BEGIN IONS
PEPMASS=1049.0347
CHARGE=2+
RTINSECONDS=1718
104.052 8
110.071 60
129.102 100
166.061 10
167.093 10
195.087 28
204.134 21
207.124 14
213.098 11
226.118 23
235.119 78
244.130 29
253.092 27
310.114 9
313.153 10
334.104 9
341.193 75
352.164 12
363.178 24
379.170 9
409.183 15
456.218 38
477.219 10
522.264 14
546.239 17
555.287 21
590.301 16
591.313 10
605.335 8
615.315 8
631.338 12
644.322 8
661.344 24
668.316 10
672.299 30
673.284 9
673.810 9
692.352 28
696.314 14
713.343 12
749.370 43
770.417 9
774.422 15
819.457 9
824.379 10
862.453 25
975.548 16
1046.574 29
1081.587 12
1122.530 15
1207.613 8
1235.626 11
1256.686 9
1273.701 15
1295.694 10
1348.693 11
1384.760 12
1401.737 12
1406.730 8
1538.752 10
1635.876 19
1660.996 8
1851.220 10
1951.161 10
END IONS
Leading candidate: MSDKPHQNLAIIGHVDHGK
Conf.: more likely than not
Also possible: M(ox)ADKPHQNLAIIGHVDHGK, less likely
Neutral mass: 2096.055 Da
Peak identities (best match): y1-H2O 129.102, int(PH) 235.119, y3 341.193, imm. H 110.071, y7 749.370, y4 456.218, int(DK) 244.130, y10 1046.574, int(GH) 195.087, y6 692.352, int(DH) 253.092, y8 862.453, int(PHQ) 363.178, int(PHQNLA) 661.344, y2 204.134, y5 555.287, y15 1635.876, int(PHQNL) 590.301, y9 975.548, int(GHVD) 409.183, b10 1122.530, y12 1273.701, b6 696.314, int(PH-CO) 207.124, y13-NH3 1384.760, int(HVD) 352.164, y13 1401.737, b11 1235.626, b12 1348.693, int(GH-CO) 167.093, int(PHQN) 477.219, a6 668.316, b7 824.379, y12-NH3 1256.686, b3 334.104, int(DHG) 310.114, imm. M 104.052

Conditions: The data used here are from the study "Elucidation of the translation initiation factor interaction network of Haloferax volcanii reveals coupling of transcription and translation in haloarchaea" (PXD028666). Source organism: Haloferax volcanii. Sample conditions: material: cytoplasmic extract, nickel affinity eluate; extract: His6-tag co-affinity isolation, tryptic digest. Digestion was done with trypsin. Spectra were acquired by HCD fragmentation; the instrument was LTQ Orbitrap Velos.